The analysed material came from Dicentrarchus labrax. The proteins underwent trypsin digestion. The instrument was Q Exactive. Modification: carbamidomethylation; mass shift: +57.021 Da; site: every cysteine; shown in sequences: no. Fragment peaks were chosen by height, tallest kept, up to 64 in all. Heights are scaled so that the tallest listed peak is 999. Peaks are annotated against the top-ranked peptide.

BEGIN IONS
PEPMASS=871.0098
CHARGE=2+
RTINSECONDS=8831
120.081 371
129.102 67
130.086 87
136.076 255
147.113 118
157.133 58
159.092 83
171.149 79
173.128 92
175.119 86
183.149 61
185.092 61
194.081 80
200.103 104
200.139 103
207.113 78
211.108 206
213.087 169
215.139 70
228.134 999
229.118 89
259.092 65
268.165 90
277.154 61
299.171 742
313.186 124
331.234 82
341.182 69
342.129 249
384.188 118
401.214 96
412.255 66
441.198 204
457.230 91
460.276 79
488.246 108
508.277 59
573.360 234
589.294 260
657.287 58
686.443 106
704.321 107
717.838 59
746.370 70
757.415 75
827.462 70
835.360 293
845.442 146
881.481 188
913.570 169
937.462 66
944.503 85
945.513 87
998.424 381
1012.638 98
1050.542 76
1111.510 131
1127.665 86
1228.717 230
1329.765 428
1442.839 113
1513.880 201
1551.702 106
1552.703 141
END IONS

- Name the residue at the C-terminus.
  Lysine, written K.

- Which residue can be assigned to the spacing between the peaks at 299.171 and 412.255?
  Here the gap is 113.084, a match for leucine or isoleucine (L/I) with its residue mass of 113.084.

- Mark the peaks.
  129.102 y1-H2O
130.086 y1-NH3
147.113 y1
200.103 int(QA)
200.139 a2
211.108 b2-NH3
215.139 int(LT)
228.134 b2
299.171 b3
313.186 int(QAL)
331.234 y3
412.255 b4
460.276 y4
573.360 y5
686.443 y6
913.570 y8
1012.638 y9
1127.665 y10
1228.717 y11
1329.765 y12
1442.839 y13
1513.880 y14

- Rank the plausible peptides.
  VQALTTDVNLILEALK
ID confidence: near certain